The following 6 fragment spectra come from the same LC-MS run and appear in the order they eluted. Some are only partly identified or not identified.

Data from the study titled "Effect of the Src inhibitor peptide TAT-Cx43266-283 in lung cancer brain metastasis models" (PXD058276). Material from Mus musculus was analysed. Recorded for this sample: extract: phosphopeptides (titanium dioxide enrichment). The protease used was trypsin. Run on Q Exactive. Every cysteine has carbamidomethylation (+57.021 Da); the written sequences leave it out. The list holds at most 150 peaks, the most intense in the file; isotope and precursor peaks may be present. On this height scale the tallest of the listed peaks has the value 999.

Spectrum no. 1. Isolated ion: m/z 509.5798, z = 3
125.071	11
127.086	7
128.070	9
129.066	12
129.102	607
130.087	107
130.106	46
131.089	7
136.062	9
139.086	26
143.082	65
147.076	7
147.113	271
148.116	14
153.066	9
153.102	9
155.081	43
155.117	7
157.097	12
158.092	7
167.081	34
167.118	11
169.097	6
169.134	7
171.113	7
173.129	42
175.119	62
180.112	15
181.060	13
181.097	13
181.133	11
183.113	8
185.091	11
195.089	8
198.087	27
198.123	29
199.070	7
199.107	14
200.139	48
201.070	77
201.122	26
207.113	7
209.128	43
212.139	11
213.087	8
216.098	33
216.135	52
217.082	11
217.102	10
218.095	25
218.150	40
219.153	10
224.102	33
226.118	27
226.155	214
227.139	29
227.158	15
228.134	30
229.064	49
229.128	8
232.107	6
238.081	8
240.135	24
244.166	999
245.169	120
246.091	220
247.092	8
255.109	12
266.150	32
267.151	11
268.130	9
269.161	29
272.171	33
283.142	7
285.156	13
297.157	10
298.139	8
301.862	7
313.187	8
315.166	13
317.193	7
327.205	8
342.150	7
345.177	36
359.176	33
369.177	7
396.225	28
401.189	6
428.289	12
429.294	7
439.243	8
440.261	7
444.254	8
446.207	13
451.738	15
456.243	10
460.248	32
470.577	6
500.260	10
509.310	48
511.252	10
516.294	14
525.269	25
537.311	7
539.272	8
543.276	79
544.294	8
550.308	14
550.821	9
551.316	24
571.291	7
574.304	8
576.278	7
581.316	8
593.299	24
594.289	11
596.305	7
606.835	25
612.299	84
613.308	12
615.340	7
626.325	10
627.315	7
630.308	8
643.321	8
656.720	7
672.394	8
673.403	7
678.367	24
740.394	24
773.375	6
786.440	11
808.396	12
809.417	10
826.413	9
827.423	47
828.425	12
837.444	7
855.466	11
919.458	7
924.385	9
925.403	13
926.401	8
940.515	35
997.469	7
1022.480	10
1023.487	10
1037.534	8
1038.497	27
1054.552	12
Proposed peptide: MNLSKS[+79.9663]PTKTDPK
Confidence: 95%
Close rivals: none
Error: -2.3 ppm | Measured neutral mass: 1525.718 Da
Ion assignments: 244.166 y2, 129.102 y1-H2O, 147.113 y1, 246.091 b2, 226.155 y2-H2O, 245.169 y2 13C, 130.087 y1-NH3, 543.276 int(PTKTD), 216.135 int(SK), 229.064 b2-NH3, 200.139 int(NL-CO), 130.106 y1-H2O 13C, 173.129 int(LS-CO), 345.177 int(KTD), 359.176 b3, 228.134 int(NL), 198.123 int(SK-H2O), 227.139 y2-NH3, 201.122 int(LS), 218.095 a2, 593.299 b11-H3PO4++, 227.158 y2-H2O 13C, 148.116 y1 13C, 199.107 int(PT), 446.207 b4, 181.097 int(PT-H2O), 315.166 int(NLS), 855.466 y8-H3PO4, 217.082 int(TD), 185.091 int(DP-CO), 786.440 y7, 297.157 int(NLS-H2O), 643.321 b6-H3PO4, 247.092 b2 13C, 327.205 int(PTK), 183.113 int(LS-H2O), 213.087 int(DP), 574.304 b5, 171.113 int(PT-CO), 342.150 b3-NH3, 131.089 y1-NH3 13C, 199.070 int(TD-H2O)

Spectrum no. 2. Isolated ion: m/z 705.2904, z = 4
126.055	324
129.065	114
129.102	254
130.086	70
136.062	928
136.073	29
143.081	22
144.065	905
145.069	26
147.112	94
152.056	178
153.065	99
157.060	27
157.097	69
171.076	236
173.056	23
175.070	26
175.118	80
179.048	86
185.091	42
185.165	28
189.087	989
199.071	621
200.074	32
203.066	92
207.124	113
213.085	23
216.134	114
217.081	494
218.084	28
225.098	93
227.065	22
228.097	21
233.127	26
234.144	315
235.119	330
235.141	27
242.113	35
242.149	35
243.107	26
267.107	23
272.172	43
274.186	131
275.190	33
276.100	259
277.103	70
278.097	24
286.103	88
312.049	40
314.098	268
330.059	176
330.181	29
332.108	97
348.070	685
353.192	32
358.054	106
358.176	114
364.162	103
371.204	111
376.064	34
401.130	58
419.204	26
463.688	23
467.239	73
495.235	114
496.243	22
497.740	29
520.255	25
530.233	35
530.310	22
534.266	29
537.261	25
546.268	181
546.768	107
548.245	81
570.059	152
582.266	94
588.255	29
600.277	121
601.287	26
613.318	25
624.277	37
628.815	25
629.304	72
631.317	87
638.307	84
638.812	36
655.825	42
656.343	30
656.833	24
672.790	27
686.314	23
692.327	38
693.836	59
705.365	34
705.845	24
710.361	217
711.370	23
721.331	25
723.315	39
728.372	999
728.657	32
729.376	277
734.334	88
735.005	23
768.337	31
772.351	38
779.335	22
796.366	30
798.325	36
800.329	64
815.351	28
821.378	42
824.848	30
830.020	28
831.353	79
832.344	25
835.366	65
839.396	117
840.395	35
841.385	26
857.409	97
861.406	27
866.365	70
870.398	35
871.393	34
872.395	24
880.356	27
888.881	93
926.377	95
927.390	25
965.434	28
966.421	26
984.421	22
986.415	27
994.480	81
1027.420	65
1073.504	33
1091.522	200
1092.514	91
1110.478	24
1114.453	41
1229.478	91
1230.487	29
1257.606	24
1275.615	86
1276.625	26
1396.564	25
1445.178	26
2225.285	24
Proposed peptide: DTDSTGS[+79.9663]PDRDGMQPSPHEPPYHSK
Confidence: 80%
Close rivals: DTDS[+79.9663]TGSPDRDGMQPSPHEPPYHSK - 10%
The site of the modification is ambiguous.
Measured neutral mass: 2817.132 Da
Ion assignments for the leading candidate: 728.372 y6, 189.087 a2, 199.071 b2-H2O, 217.081 b2, 235.119 int(PH), 234.144 y2, 729.376 y6 13C, 314.098 b3-H2O, 129.102 y1-H2O, 710.361 y6-H2O, 1091.522 y9, 546.268 y9++, 839.396 y7-H2O, 216.134 y2-H2O, 495.235 int(PPYH), 358.176 int(PPY), 207.124 int(PH-CO), 371.204 y3, 546.768 y9++ 13C, 364.162 int(PHE), 332.108 b3, 857.409 y7, 147.112 y1, 582.266 int(PPYHS), 225.098 int(HS), 203.066 int(DS), 631.317 y5, 1275.615 y11, 638.307 y11++, 548.245 int(PSPHE), 994.480 y8, 629.304 y11-H2O++, 130.086 y1-NH3, 157.097 int(PS-CO), 693.836 y12-NH3++, 401.130 b4-H2O, 185.091 int(PS), 692.327 y18+++, 638.812 y11++ 13C, 840.395 y7-H2O 13C, 1073.504 y9-H2O, 353.192 y3-H2O, 200.074 b2-H2O 13C, 796.366 y14++, 136.073 imm(Y), 534.266 y4, 497.740 y8++, 218.084 b2 13C, 175.070 int(DS-CO), 1276.625 y11 13C, 419.204 int(PSPH), 613.318 y5-H2O, 721.331 int(PHEPPY), 537.261 y9-H2O++, 1257.606 y11-H2O, 267.107 int(HE), 173.056 int(DG), 213.085 int(PD), 711.370 y6-H2O 13C, 496.243 int(PPYH) 13C

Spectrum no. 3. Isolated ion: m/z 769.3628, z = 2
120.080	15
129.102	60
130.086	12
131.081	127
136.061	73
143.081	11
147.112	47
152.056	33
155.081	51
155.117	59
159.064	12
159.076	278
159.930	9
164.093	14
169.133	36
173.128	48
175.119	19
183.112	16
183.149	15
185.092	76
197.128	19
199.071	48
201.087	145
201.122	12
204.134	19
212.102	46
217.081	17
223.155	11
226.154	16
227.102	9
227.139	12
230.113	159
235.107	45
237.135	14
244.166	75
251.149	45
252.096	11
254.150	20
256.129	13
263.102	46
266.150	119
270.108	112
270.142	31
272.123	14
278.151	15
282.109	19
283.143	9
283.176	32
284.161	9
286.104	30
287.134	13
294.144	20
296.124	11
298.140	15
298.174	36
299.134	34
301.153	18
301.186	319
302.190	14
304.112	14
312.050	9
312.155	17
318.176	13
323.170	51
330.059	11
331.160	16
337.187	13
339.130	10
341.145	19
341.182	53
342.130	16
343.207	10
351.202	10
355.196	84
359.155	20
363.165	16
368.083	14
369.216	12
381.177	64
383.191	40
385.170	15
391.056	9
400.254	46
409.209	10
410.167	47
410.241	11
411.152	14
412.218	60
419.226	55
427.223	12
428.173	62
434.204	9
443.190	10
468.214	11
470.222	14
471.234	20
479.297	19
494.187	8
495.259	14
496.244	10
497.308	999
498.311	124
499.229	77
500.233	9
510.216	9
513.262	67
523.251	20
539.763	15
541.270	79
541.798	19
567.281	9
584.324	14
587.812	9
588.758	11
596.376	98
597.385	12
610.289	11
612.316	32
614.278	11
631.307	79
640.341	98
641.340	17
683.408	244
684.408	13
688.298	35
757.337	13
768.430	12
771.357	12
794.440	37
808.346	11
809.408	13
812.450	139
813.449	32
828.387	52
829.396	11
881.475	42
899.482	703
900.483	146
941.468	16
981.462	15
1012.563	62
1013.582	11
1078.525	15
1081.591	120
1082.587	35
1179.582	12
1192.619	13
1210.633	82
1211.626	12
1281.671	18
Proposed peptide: SAAES[+79.9663]ISESVPVGPK
Confidence: 99%
Close rivals: none
Error: +2.5 ppm | Measured neutral mass: 1536.711 Da
Ion assignments: 497.308 y5, 899.482 y9, 301.186 y3, 159.076 b2, 683.408 y7, 230.113 b3, 900.483 y9 13C, 201.087 int(AE), 812.450 y8, 131.081 a2, 498.311 y5 13C, 1081.591 y11-H3PO4, 596.376 y6, 1210.633 y12-H3PO4, 244.166 y2, 1012.563 y10, 428.173 b5-H3PO4, 129.102 y1-H2O, 155.081 int(GP), 173.128 int(IS-CO), 199.071 int(SE-H2O), 147.112 y1, 400.254 y4, 212.102 b3-H2O, 881.475 y9-H2O, 794.440 y8-H2O, 169.133 int(VP-CO), 1082.587 y11-H3PO4 13C, 813.449 y8 13C, 283.176 y3-H2O, 286.104 int(SES-H2O), 254.150 int(PVG), 359.155 b4, 341.145 b4-H2O, 197.128 int(VP), 1281.671 y13-H3PO4, 217.081 int(SE), 226.154 y2-H2O, 183.112 int(IS-H2O), 331.160 a4, 272.123 int(AAE), 368.083 int(AES[+79.9663]), 304.112 int(SES), 302.190 y3 13C, 684.408 y7 13C, 757.337 b8-H3PO4, 1211.626 y12-H3PO4 13C, 130.086 y1-NH3, 201.122 int(IS), 227.139 y2-NH3, 597.385 y6 13C, 143.081 int(AA), 351.202 int(PVGP), 284.161 y3-NH3

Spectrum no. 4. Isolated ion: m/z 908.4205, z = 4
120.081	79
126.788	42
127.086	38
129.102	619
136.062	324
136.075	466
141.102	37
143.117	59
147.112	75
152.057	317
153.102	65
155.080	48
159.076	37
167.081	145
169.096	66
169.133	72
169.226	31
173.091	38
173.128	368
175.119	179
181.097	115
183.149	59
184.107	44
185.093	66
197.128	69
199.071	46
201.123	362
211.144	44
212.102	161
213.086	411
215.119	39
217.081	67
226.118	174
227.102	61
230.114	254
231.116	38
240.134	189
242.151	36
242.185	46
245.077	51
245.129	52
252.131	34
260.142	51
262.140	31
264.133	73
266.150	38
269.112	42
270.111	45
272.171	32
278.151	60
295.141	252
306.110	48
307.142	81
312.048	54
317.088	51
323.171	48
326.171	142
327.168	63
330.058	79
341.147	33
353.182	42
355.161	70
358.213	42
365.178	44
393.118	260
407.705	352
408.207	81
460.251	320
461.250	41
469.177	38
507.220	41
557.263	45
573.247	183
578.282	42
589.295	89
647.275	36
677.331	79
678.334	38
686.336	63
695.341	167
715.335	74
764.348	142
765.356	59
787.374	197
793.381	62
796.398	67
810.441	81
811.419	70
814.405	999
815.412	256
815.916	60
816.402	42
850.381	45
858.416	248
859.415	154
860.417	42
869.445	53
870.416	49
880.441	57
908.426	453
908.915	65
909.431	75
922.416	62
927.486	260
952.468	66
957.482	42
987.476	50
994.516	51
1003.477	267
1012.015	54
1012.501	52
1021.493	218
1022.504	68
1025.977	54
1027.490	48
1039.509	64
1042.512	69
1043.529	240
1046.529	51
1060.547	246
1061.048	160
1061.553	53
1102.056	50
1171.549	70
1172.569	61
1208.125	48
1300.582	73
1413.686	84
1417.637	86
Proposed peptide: EKS[+79.9663]PPDQSAVPNT[+79.9663]PPSTPVKLEEDLPQEPTSR
Confidence: 75%
Close rivals: EKSPPDQS[+79.9663]AVPNT[+79.9663]PPSTPVKLEEDLPQEPTSR - 20%
The site of the modification is ambiguous.
Measured neutral mass: 3629.653 Da
Ion assignments for the leading candidate: 814.405 y7, 407.705 y7++, 460.251 y4, 393.118 int(PNT[+79.9663]), 927.486 y8, 815.412 y7 13C, 1060.547 y19++, 1021.493 b10-H3PO4, 240.134 b2-H2O, 175.119 y1, 1061.048 y19++ 13C, 764.348 b7-H3PO4, 326.171 int(DLP), 589.295 y5, 1413.686 y12, 408.207 y7++ 13C, 1300.582 y11, 355.161 int(PQE), 1171.549 y10, 1042.512 y9, 1022.504 b10-H3PO4 13C, 796.398 y7-H2O, 327.168 b3-H3PO4, 922.416 b9-H3PO4, 765.356 b7-H3PO4 13C, 1012.015 y18++, 869.445 y15++, 1061.553 y19++ 13C2, 245.129 y2-NH3, 1102.056 y20-H3PO4++, 461.250 y4 13C, 341.147 int(PDQ)

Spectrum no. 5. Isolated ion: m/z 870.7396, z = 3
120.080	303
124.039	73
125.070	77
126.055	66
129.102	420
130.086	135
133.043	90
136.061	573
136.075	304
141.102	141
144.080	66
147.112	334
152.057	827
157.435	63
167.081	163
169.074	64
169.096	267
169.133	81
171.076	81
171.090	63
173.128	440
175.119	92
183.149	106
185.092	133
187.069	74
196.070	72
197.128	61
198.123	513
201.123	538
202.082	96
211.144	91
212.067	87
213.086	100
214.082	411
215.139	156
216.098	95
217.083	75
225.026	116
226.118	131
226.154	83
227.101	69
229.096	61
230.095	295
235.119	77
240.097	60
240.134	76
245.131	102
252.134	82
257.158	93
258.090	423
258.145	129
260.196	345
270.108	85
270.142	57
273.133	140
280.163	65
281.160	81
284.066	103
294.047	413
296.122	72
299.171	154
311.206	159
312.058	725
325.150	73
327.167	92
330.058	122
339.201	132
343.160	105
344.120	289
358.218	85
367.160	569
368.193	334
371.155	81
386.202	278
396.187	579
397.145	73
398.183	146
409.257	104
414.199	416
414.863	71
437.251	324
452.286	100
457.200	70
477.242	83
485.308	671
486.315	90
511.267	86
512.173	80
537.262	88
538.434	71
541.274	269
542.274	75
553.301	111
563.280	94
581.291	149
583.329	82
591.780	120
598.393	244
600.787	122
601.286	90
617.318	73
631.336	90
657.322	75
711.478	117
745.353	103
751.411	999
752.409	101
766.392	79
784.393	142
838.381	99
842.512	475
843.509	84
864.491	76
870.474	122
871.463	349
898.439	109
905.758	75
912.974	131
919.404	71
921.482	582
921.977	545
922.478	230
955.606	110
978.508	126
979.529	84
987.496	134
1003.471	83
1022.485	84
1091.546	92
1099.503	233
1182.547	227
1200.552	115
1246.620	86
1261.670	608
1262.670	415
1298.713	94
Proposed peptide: S[+79.9663]GSLSPCPPGDTLPWNLPLHEQK
Confidence: 40%
Close rivals: SGS[+79.9663]LSPCPPGDTLPWNLPLHEQK - 40%; SGSLS[+79.9663]PCPPGDTLPWNLPLHEQK - 5%
The site of the modification is ambiguous.
Measured neutral mass: 2609.197 Da
Ion assignments for the leading candidate: 751.411 y6, 312.058 b3, 1261.670 y10, 921.482 y16++, 367.160 int(PPGD), 921.977 y16++ 13C, 129.102 y1-H2O, 414.199 b5-H3PO4, 1262.670 y10 13C, 294.047 b3-H2O, 214.082 b3-H3PO4, 147.112 y1, 386.202 y3-H2O, 541.274 y4, 922.478 y16++ 13C2, 581.291 int(PPGDTL), 398.183 int(PWN), 130.086 y1-NH3, 912.974 y16-NH3++, 258.145 y2-NH3, 225.026 b2, 284.066 a3, 752.409 y6 13C, 257.158 y2-H2O, 327.167 b4-H3PO4, 133.043 imm(C(cam)), 631.336 y10++, 511.267 int(LPWN), 270.108 int(PGD), 477.242 int(PLHE), 252.134 int(PPG), 371.155 int(PGDT), 512.173 b5, 864.491 y7, 542.274 y4 13C

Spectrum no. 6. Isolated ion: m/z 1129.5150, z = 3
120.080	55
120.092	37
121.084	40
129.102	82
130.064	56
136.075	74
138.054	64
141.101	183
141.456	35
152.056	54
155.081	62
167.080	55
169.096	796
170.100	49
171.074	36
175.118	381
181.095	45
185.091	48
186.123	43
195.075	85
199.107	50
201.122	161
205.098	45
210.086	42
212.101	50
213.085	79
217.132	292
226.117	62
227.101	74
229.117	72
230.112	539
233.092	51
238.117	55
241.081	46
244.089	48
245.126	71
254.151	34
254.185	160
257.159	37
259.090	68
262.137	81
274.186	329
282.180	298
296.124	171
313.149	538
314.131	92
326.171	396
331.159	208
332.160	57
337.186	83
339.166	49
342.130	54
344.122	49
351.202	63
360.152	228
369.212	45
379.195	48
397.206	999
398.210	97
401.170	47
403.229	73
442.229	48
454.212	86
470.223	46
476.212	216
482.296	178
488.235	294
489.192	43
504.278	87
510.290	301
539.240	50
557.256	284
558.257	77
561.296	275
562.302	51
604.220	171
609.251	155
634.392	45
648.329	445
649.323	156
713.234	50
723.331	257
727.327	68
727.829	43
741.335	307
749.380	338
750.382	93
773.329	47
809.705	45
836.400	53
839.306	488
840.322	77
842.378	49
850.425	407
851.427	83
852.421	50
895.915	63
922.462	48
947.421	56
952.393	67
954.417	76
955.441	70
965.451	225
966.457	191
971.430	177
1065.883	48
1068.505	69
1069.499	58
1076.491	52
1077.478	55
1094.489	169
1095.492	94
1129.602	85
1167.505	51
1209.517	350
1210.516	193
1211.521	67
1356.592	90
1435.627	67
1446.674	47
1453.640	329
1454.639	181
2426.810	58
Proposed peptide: DLPAIPGVTSPTSDEPPMQASQSQLPSS[+79.9663]PEDK
Confidence: 85%
Close rivals: none
Error: -1.2 ppm | Measured neutral mass: 3385.523 Da
Ion assignments: 397.206 b4, 839.306 y7, 326.171 b3, 1209.517 y22-H2O++, 1453.640 y13, 741.335 y7-H3PO4, 510.290 b5, 282.180 int(LPA), 488.235 y4, 557.256 y5-H3PO4, 1454.639 y13 13C, 482.296 a5, 201.122 a2, 398.210 b4 13C, 454.212 int(PPMQ), 129.102 y1-H2O, 262.137 y2, 558.257 y5-H3PO4 13C, 229.117 b2, 727.327 y13++, 952.393 y8, 1435.627 y13-H2O, 342.130 int(DEP), 1167.505 y10, 379.195 b4-H2O, 442.229 int(PGVTS), 1446.674 y28-H3PO4++, 470.223 y4-H2O, 369.212 a4, 727.829 y13++ 13C, 254.151 int(PGV)